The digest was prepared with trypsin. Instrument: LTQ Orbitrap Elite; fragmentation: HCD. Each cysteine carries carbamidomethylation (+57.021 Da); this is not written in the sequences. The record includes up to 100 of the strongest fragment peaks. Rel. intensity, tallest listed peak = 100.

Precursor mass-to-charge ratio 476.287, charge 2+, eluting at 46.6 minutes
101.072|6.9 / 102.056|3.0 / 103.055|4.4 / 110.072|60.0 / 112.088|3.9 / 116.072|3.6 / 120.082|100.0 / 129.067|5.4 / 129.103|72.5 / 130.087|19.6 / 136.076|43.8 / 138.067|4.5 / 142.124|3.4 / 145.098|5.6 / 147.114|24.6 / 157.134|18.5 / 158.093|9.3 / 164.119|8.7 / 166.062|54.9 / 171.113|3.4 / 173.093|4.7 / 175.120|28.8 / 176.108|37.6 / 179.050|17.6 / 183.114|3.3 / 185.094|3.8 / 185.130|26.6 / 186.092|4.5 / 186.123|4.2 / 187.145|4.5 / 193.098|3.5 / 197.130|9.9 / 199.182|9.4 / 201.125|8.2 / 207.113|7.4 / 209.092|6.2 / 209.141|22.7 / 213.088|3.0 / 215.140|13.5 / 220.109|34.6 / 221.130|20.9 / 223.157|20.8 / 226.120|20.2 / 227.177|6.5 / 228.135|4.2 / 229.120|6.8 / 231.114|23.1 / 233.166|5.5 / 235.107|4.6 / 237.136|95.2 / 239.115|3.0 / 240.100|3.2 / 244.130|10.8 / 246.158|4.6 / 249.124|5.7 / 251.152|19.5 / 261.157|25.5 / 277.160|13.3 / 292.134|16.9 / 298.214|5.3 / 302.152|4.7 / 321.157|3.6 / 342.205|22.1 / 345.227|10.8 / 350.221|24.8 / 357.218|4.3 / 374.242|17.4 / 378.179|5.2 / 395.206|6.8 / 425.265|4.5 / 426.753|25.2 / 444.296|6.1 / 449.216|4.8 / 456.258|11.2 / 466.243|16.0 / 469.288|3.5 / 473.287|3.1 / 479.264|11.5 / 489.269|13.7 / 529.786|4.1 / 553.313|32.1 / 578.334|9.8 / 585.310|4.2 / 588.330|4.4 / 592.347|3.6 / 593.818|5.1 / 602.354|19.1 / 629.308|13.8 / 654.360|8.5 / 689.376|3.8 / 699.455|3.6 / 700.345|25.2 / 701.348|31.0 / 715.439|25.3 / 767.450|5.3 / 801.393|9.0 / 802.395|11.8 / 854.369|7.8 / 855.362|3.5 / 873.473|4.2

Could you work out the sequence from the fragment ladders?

The precursor, m/z 476.287 with charge state 2+, has neutral mass 950.559 Da.

With water plus a proton (19.018) as the starting point, the y ladder from the C-terminus reads:
y1 147.114: +128.096 = K
y2 261.157: +114.043 = N
y3 374.242: +113.085 = L/I
y4 489.269: +115.027 = D
y5 602.354: +113.085 = L/I
y6 715.439: +113.085 = L/I
Mass difference, last y ion to MH+: 236.13 = perhaps H + V (order unknown)

Starting from a proton (1.007), the b series reads from the N-terminus:
b2 237.136: +236.129 = perhaps H + V (order unknown)
b3 350.221: +113.085 = L/I
b5 578.334: +228.113 = perhaps D + L/I, or E + V, or M + P (order unknown)
Remainder from the last b ion to MH+ minus water: 355.22 = a stretch of undetermined residues

From these steps alone: [gap 236.129]LLDLNK. L stands for leucine or isoleucine, which have the same mass.

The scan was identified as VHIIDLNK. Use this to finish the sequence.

VH weighs 236.127, for the gap of 236.129.
The peptide's calculated mass is 950.555 Da.

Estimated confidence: confident
Peak labels:
110.072 imm(H)
129.103 y1-H2O
130.087 y1-NH3
147.114 y1
209.141 a2
237.136 b2
244.130 y2-NH3
261.157 y2
342.205 int IID
350.221 b3
357.218 y3-NH3
374.242 y3
426.753 y7 2+
479.264 int HIID
489.269 y4
578.334 b5
602.354 y5
715.439 y6
Likely also present: FTAYAGYR (2+), giving y1 175.120, b2 249.124, y3 395.206, y4 466.243, y5 629.308, y6 700.345, y7 801.393